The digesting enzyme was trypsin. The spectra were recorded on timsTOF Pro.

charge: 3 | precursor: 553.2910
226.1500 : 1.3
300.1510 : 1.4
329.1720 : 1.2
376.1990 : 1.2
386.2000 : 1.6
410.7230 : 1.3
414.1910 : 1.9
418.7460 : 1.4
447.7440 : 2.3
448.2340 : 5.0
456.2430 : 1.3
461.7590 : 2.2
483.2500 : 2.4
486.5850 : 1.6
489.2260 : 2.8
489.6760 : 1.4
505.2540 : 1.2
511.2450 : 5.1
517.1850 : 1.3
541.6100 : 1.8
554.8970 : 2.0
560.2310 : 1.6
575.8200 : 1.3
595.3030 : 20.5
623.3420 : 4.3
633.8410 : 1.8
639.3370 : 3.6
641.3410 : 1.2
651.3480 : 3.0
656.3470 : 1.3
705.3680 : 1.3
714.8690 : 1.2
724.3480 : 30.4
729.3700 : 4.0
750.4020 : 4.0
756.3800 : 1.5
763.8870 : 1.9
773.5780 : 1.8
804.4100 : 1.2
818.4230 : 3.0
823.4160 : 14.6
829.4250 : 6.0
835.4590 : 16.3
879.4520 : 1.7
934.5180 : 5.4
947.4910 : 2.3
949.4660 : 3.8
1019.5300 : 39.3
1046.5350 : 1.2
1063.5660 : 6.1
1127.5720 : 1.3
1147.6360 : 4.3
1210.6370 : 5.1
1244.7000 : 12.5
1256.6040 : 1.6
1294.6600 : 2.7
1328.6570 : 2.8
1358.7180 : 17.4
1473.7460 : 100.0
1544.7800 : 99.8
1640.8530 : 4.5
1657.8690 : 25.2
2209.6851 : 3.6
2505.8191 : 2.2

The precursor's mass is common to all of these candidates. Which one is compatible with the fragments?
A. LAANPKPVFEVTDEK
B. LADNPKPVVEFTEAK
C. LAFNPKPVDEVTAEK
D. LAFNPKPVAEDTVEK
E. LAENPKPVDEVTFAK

Final answer: B, LADNPKPVVEFTEAK. b and y ions with a match: 3 for A, 20 for B, 6 for C, 3 for D and 4 for E.

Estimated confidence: 99%
Assignments: 448.2340 = y4, 595.3030 = y5, 724.3480 = y6, 823.4160 = y7, 1019.5300 = y9, 1147.6360 = y10, 1244.7000 = y11, 1358.7180 = y12, 1473.7460 = y13, 1544.7800 = y14, 300.1510 = b3, 414.1910 = b4, 511.2450 = b5, 639.3370 = b6, 835.4590 = b8, 934.5180 = b9, 1063.5660 = b10, 1210.6370 = b11, 656.3470 = b12^2, 756.3800 = b14^2, 763.8870 = y14-H2O^2, 818.4230 = b8-NH3, 1046.5350 = b10-NH3, 1294.6600 = b12-NH3, 386.2000 = a4, 483.2500 = a5, 1657.8690 = prec